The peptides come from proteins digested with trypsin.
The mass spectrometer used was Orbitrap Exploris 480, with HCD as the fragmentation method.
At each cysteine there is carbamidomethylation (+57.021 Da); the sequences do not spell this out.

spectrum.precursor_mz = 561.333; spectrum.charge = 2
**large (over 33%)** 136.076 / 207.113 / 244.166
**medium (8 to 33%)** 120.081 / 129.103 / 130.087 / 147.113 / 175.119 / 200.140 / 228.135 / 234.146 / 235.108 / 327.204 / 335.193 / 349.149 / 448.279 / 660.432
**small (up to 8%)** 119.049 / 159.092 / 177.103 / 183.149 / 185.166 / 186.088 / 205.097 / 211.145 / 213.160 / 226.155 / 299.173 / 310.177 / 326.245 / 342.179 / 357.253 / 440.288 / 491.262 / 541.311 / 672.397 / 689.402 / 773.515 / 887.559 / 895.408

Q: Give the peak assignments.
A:
136.076 imm(Y)
207.113 a2
129.103 y1-H2O
147.113 y1
335.193 y3
235.108 b2
349.149 b3
660.432 y6
448.279 y4
234.146 y2
327.204 int(NLV)
200.140 int(NL-CO)
228.135 int(NL)
130.087 y1-NH3
213.160 int(LV)
887.559 y8
299.173 int(ANL)
440.288 int(NLVI)
186.088 int(AN)
773.515 y7
185.166 int(LV-CO)
326.245 int(LVI)

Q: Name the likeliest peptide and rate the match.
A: {"YANLVIITSK": 0.99}